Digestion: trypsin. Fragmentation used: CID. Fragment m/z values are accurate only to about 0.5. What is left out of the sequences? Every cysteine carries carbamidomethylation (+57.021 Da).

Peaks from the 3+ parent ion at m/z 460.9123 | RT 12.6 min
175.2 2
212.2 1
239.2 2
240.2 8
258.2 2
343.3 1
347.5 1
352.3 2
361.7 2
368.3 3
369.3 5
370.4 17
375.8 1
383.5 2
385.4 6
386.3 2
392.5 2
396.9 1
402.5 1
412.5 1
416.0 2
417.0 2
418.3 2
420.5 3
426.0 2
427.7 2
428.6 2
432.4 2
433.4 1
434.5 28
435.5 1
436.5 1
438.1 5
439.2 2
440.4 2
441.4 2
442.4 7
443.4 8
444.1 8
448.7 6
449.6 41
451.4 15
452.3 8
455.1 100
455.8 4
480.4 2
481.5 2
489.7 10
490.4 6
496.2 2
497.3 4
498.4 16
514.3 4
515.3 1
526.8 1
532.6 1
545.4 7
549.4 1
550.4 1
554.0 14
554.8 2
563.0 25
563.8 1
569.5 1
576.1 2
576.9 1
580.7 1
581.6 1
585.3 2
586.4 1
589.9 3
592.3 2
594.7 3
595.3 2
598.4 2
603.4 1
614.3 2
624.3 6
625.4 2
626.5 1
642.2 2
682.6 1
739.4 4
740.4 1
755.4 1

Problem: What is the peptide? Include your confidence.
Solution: QQEQKPQEPIR
Certainty: 99%
Lower-ranked matches: none in contention

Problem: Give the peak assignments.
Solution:
- y3, 385.4
- y8^2, 498.4
- y9^2, 563.0
- y9-18^2, 554.0
- b2-17, 240.2
- y6^2 or b6^2, 370.4
- y7^2 or b7^2, 434.5
- p-18^3, 455.1

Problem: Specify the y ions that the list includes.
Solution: y3, y8 and y9.

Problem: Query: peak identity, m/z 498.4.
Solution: The peak at m/z 498.4 belongs to y8^2, i.e. the last 8 residues (QKPQEPIR), charge 2+.

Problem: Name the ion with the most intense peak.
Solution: m/z 455.1 is due to p-18^3, that is, the whole peptide after loss of water.

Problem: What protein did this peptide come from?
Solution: Cystatin domain-containing protein (A0A8W8M191), residues 4 to 14.